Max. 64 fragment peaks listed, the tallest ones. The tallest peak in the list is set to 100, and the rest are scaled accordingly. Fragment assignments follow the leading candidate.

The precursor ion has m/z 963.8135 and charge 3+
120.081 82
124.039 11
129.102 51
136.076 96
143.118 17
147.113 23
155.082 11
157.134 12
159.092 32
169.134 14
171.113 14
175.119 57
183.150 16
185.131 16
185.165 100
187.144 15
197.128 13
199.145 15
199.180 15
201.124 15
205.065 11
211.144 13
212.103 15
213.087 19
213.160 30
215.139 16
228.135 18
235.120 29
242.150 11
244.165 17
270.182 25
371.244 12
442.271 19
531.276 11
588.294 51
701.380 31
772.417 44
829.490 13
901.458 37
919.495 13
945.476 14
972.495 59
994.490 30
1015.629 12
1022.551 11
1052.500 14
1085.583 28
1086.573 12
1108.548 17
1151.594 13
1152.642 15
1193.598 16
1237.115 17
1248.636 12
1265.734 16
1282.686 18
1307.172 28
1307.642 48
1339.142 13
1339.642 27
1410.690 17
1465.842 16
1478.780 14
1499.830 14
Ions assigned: 175.119 y1, 371.244 y3, 531.276 y4, 588.294 y5, 701.380 y6, 772.417 y7, 901.458 y8, 972.495 y9, 1085.583 y10, 1248.636 y11, 994.490 y17++, 1108.548 y19++, 1193.598 y21++, 1237.115 y22++, 1339.142 y24++, 213.160 b2, 270.182 b3, 185.165 a2, 143.118 internal IG-CO, 169.134 internal PV-CO, 171.113 internal IG, 197.128 internal PV, 205.065 internal GM(ox), 242.150 internal AIG, 120.081 immonium F, 136.076 immonium Y, 1339.642 y24++ iso1
Candidates:
1. VIGM(ox)SGLLDGSRFEYYLAEAIGC(cam)PVR, probability 0.99
Chemical formula: C128H201N33O39S2; Calculated monoisotopic mass: 2888.4201 Da; Error: -0.5 ppm; Order not fixed by the main ion series: V1-I2, G6-L7, L8-D9, G10-Y15, P24-V25

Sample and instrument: The protease here was trypsin. Precursors were fragmented using HCD; instrument: Q Exactive HF.